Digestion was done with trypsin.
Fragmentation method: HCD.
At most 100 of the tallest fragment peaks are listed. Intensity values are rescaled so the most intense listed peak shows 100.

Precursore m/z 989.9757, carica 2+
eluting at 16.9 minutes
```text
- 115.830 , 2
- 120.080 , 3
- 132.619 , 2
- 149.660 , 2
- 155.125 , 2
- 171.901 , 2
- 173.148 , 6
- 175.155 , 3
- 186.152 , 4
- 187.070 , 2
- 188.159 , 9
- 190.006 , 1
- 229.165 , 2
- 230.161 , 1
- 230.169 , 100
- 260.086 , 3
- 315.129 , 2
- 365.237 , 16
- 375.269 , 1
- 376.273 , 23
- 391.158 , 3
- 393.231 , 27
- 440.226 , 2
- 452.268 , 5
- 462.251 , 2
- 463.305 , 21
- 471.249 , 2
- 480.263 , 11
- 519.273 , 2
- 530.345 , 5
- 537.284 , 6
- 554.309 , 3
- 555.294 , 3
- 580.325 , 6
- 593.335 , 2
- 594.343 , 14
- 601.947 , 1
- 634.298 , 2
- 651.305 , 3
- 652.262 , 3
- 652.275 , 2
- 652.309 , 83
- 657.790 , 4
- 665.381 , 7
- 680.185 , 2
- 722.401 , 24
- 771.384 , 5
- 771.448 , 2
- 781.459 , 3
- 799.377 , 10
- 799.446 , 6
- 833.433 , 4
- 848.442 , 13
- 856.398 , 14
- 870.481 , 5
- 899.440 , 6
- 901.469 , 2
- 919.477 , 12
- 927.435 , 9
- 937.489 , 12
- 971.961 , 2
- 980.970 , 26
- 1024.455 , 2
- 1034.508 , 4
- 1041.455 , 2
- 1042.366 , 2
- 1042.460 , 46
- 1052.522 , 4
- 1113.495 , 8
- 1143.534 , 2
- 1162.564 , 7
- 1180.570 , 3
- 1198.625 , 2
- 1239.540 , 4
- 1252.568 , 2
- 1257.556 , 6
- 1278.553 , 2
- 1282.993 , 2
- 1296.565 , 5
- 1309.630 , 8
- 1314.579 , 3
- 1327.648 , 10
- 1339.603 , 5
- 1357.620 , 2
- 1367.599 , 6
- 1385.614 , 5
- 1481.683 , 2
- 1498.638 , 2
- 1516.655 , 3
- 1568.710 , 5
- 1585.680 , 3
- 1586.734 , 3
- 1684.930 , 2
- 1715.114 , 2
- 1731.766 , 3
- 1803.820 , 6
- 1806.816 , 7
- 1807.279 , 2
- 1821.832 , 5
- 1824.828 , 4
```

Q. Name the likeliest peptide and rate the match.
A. {"(+229.16)-YSGDFGADAQGAM(+15.99)SK(+229.16)": "very strong"}

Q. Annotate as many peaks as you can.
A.
| m/z | ion |
|---|---|
| 120.080 | imm. F |
| 187.070 | internal AD |
| 230.169 | intact tag |
| 260.086 | internal SGD |
| 315.129 | internal DAQ |
| 365.237 | a1 |
| 376.273 | y1 |
| 391.158 | internal DFGA |
| 393.231 | b1 |
| 452.268 | a2 |
| 462.251 | b2-H2O |
| 463.305 | y2 |
| 480.263 | b2 |
| 519.273 | b3-H2O |
| 537.284 | b3 |
| 634.298 | b4-H2O |
| 652.309 | b4 |
| 771.384 | a5 |
| 799.377 | b5 |
| 848.442 | y6-H2O |
| 856.398 | b6 |
| 899.440 | a7 |
| 919.477 | y7-H2O |
| 927.435 | b7 |
| 937.489 | y7 |
| 980.970 | precursor-H2O 2+ |
| 1024.455 | b8-H2O |
| 1034.508 | y8-H2O |
| 1042.460 | b8 |
| 1052.522 | y8 |
| 1113.495 | b9 |
| 1162.564 | y10-H2O |
| 1180.570 | y10 |
| 1309.630 | y11-H2O |
| 1327.648 | y11 |
| 1481.683 | y13-H2O |
| 1498.638 | b13-H2O |
| 1516.655 | b13 |
| 1568.710 | y14-H2O |
| 1585.680 | b14-H2O |
| 1586.734 | y14 |

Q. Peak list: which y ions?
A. y1, y2, y7, y8, y10, y11 and y14.

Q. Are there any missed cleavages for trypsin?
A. None.